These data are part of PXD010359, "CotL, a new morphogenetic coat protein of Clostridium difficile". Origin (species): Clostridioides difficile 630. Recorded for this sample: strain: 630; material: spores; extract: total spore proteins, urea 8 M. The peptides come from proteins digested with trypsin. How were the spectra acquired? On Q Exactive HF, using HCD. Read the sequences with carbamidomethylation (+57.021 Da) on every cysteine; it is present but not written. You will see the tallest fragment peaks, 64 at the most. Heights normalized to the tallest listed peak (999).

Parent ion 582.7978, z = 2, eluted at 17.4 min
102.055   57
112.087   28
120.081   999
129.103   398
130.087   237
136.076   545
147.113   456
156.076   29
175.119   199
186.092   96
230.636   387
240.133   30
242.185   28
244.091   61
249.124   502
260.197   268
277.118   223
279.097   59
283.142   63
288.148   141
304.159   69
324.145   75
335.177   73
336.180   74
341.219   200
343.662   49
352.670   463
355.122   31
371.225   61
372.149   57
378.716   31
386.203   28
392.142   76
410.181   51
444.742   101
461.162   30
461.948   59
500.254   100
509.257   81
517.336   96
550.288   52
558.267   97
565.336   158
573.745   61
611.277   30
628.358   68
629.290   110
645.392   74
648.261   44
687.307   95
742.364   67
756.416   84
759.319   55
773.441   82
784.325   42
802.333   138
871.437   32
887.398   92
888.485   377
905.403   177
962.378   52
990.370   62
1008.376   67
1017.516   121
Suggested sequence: FEDQQKEIK
Estimated confidence: 0.99
Lower-ranked matches: none in contention
Mods: none
Elemental formula: C51H81N13O18
Error: -1.0 ppm
Matched intensity: 57%
Protein: ABC-type transport system, ATP-binding protein (CD630_01700, Q18CQ9)
Position in protein: 266-274
Measured neutral mass: 1163.581 Da
Residues the ladder does not order: K6-E7
Fragment ions: y1 at 147.113, y2 at 260.197, y4 at 517.336, y5 at 645.392, y6 at 773.441, y7 at 888.485, y7++ at 444.742, y8 at 1017.516, y8++ at 509.257, b2 at 277.118, b3 at 392.142, b5 at 648.261, b7 at 905.403, y1-H2O at 129.103, y1-NH3 at 130.087, y2-H2O at 242.185, y3-H2O at 371.225, y5-NH3 at 628.358, y6-NH3 at 756.416, y6-NH3++ at 378.716, y7-NH3 at 871.437, y8-H2O++ at 500.254, b6-NH3 at 759.319, b7-H2O at 887.398, a2 at 249.124, int. DQ at 244.091, int. DQQ at 372.149, int. QKE at 386.203, E immonium at 102.055, F immonium at 120.081